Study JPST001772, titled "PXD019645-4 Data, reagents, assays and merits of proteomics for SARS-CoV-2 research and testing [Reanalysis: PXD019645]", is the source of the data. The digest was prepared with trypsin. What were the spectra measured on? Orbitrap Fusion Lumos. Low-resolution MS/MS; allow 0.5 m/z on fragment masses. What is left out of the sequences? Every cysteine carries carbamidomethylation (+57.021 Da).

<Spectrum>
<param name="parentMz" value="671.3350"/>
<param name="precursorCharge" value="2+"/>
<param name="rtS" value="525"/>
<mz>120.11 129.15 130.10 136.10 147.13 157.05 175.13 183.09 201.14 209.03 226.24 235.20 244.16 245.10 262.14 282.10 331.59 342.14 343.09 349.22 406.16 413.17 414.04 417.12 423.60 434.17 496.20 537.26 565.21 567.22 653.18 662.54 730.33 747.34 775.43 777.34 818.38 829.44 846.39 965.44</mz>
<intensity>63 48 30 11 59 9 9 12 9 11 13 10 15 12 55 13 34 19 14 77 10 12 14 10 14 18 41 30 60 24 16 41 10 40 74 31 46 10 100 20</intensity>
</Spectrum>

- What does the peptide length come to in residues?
  Length: 11 residues.

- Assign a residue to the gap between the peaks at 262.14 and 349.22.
  The spacing of 87.08 matches serine (S), whose residue mass is 87.03.

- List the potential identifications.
  RNYMPLAFSDK (prob. 99%)

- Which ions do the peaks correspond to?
  846.39 (b7); 349.22 (y3); 775.43 (b6); 120.11 (imm. F); 565.21 (b4); 147.13 (y1); 262.14 (y2); 129.15 (a1 or y1-H2O); 496.20 (y4); 662.54 (p-H2O++); 777.34 (y7); 537.26 (a4); 567.22 (y5); 965.44 (a8); 434.17 (b3); 244.16 (y2-H2O); 136.10 (imm. Y); 829.44 (b7-NH3); 417.12 (b3-NH3); 406.16 (a3)

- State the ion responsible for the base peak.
  That's b7 at m/z 846.39, in other words the first 7 residues (RNYMPLA), charge 1+.

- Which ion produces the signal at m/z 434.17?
  m/z 434.17: b3, the first 3 residues (RNY), charge 1+.

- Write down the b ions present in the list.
  b3, b4, b6 and b7.